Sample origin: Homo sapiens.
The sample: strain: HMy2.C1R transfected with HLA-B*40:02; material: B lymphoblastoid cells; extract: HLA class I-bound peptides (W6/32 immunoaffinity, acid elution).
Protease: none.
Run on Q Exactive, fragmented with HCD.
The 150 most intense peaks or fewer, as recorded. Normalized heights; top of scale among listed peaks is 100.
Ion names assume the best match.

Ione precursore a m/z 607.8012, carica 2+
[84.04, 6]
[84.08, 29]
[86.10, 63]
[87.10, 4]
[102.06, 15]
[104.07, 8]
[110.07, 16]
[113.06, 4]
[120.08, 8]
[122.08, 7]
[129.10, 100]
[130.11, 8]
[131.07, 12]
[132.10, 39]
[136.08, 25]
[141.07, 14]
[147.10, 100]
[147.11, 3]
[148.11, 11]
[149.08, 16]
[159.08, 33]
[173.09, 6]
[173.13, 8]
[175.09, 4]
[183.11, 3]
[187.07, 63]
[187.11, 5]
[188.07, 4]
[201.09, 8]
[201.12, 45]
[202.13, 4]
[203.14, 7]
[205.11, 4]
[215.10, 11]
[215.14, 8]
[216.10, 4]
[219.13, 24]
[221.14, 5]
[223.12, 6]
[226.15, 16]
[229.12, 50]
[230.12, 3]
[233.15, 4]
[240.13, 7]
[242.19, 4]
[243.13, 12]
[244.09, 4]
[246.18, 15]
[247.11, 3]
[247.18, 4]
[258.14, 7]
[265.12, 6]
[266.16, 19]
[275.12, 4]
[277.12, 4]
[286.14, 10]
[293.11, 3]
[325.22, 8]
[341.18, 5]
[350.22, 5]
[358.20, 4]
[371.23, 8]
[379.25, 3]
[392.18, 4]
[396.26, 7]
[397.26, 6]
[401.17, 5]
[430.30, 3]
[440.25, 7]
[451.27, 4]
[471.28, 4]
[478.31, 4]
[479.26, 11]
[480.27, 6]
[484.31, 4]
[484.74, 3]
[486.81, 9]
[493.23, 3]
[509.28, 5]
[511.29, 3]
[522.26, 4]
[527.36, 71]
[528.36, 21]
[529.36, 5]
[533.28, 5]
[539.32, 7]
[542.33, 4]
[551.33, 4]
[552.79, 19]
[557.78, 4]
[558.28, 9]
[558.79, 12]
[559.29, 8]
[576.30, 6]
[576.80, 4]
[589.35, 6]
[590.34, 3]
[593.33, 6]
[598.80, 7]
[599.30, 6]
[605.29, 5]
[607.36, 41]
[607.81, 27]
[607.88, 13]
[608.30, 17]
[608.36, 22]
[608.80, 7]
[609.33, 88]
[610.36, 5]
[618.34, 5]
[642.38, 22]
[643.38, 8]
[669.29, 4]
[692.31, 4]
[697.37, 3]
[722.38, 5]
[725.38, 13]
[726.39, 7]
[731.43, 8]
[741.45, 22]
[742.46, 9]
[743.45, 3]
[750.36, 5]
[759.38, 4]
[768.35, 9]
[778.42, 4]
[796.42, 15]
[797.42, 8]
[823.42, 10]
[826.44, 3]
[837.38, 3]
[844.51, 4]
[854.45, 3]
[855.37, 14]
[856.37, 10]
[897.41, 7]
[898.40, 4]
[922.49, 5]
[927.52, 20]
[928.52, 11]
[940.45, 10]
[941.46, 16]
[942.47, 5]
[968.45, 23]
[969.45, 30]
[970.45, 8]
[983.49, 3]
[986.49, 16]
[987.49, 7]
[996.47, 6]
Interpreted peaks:
y1 +I: 132.10
y2 +S: 219.13
y5 +KM[Oxidation]V: 593.33
y6 +E: 722.38
y7 +T: 823.42
y8 +Y: 986.49
b2 +VE: 229.12
b3 +Y: 392.18
b4 +T: 493.23
b6 +EK: 750.36
b7 +M[Oxidation]: 897.41
b8 +V: 996.47
y5-NH3: 576.30
y8-CH4SO: 922.49
y8-NH3: 969.45
y8-H2O++: 484.74
a2: 201.12
p-H2O++: 598.80
p-NH3++: 599.30
internal YTEK: 522.26
imm E-H2O: 84.04
imm K-NH3: 84.08
imm L/I: 86.10
imm E: 102.06
imm Y: 136.08
imm L/I isotope: 87.10
a2 isotope: 202.13
b2 isotope: 230.12
b7 isotope: 898.40
y8-NH3 isotope: 970.45
y8 isotope: 987.49
Candidate peptides:
#1 VEYTEKM[Oxidation]VSI: secure, 99%
Share of listed intensity explained: 24% | Bonds covered: 8 of 9 | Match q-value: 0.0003 | From protein: Ribosomal RNA small subunit methyltransferase NEP1 (EMG1, Q92979) | Residues: 210-219 | Protein's organism: Homo sapiens | Observed mass: 1213.588 Da | Order not fixed by the main ion series: V1-E2